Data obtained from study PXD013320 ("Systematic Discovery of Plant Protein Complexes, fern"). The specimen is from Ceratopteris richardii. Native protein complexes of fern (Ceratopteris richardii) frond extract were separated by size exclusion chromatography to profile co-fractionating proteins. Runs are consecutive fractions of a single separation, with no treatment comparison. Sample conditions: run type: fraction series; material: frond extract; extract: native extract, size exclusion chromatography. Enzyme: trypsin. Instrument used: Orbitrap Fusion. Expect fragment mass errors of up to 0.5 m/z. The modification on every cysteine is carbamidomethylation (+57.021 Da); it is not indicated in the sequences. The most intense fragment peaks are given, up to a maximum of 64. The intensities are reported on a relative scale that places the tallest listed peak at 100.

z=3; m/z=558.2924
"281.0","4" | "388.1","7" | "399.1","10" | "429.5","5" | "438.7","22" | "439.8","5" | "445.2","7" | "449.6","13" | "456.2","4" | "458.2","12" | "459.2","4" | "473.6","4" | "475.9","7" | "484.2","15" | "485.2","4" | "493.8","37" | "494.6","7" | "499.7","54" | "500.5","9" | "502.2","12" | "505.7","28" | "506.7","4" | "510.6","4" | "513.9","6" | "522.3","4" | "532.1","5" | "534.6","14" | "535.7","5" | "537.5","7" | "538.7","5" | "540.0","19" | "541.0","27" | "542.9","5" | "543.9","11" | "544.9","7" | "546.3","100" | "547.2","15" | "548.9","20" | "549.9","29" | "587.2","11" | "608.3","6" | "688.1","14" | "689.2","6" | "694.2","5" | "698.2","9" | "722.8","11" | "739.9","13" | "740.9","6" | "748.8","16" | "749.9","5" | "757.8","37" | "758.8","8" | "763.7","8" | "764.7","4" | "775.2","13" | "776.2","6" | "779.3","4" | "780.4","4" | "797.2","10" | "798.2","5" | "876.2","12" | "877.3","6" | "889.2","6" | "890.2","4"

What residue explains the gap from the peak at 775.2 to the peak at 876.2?
Subtraction gives 101.0, which matches the residue mass of threonine (T) (101.0).

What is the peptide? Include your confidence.
SAPAEELVTSTEPLTK (prob. 99%)

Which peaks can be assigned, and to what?
y14++ = 757.8; y8++ = 438.7; y14-H2O++ = 748.8; b10-H2O++ = 484.2; b11-H2O++ = 534.6; y6+ = 688.1; b9++ = 449.6; y7+ = 775.2; y8+ = 876.2; y4+ = 458.2; y5+ = 587.2; b8++ = 399.1; b8+ = 797.2; b7+ = 698.2; b15++ = 763.7; y7+ M+1 = 776.2; y8+ M+1 = 877.3; y6+ M+1 = 689.2; b8+ M+1 = 798.2; y4+ M+1 = 459.2; b5+ = 456.2

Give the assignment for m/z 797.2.
m/z 797.2 is labelled b8+, which refers to the first 8 residues (SAPAEELV), charge 1+.

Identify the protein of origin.
glutamate--cysteine ligase (KP509_24G018300, A0A8T2RSY1), residues 71 to 86; it is shared, with other genes numbering 1.